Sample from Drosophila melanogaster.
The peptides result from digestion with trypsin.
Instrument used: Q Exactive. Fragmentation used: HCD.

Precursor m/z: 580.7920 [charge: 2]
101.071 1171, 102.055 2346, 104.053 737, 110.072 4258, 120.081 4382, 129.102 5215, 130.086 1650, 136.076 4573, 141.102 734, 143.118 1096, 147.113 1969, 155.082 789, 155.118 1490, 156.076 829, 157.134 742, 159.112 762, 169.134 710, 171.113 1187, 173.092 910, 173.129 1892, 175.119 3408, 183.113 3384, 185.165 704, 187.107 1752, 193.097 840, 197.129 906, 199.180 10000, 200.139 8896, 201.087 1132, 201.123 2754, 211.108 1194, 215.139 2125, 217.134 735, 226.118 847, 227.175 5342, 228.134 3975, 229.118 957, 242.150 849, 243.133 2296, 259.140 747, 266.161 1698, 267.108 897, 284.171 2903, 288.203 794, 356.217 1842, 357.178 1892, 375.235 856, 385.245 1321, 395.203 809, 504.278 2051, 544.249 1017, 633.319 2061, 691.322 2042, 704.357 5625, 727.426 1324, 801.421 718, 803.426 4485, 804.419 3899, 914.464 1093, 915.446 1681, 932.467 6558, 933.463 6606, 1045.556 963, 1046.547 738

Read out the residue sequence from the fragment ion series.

Precursor m/z = 580.7920, charge = 2+, neutral mass = 1159.569 Da.

y ladder as read from the C-terminus, with water plus a proton (19.018) as the base:
y1 147.113: +128.095 = K
y2 284.171: +137.058 = H
y4 544.249: +260.078 = possibly E + M (order not shown)
y5 691.322: +147.073 = F
y6 804.419: +113.097 = L/I
y7 933.463: +129.044 = E
y8 1046.547: +113.084 = L/I
Subtracting the last y ion from MH+: 114.03 = N

b series, N-terminal residue first, counted from a proton (1.007):
b2 228.134: +227.127 = possibly A + R, or L/I + N, or Q + V (order not shown)
b3 357.178: +129.044 = E

These singly charged ions give only part of the sequence: NLELF[260.078 Da]HK. L stands for leucine or isoleucine, which have the same mass.

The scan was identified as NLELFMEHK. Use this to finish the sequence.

ME weighs 260.083, for the gap of 260.078.
The peptide's calculated mass is 1159.570 Da.

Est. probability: 99%
Fragment ions: 200.14 is a2+ | 933.46 is y7+ | 129.10 is y1-H2O+ | 120.08 is immonium F | 110.07 is immonium H | 228.13 is b2+ | 804.42 is y6+ | 284.17 is y2+ | 102.06 is immonium E | 691.32 is y5+ | 147.11 is y1+ | 357.18 is b3+ | 356.22 is int(LEL) | 266.16 is y2-H2O+ | 915.45 is y7-H2O+ | 130.09 is y1-NH3+ | 211.11 is b2-NH3+ | 544.25 is y4+ | 395.20 is y3-H2O+ | 1046.55 is y8+ | 104.05 is immonium M